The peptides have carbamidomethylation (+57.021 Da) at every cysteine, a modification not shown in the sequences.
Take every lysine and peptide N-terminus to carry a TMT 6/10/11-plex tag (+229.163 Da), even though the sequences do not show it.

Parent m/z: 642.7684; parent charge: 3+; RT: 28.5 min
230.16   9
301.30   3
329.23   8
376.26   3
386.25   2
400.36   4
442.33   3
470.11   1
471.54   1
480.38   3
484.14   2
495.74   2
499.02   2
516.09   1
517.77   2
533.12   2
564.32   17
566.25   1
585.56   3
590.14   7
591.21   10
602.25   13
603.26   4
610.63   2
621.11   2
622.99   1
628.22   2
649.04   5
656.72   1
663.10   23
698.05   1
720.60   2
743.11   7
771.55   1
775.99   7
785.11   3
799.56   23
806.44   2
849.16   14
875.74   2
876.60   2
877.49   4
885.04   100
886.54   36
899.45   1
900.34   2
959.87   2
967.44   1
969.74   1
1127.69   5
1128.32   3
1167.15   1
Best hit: VLKPAKPEK - 99%
Mods: only the fixed ones
Elemental formula: C79[13C]16H164N16[15N]4O20
Calculated monoisotopic mass: 1925.2849 Da
Precursor mass error: -0.8 ppm
Matched intensity: 34%
Cleavages seen: 6 of 8
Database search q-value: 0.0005
Taxon: Mus musculus
Precursor neutral mass: 1925.283 Da
What each peak is:
301.30	a1
329.23	b1
376.26	y1
400.36	b3++
442.33	b2
480.38	y4++
564.32	y6++
602.25	y3
603.26	y3 iso1
663.10	b6++
743.11	y7++
775.99	b8++
799.56	b3 or y8++
1127.69	y6

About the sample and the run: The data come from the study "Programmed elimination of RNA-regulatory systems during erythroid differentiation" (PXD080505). Organisms in this study: Homo sapiens and Mus musculus. Conditions of this sample: material: sorted blood reticulocytes; method: TMT multiplexed, SPS-MS3 with FAIMS; fraction: BPRP fraction 11. enzyme=trypsin. The data were collected using CID fragmentation. Fragments were measured at unit resolution, so match them within 0.5 m/z.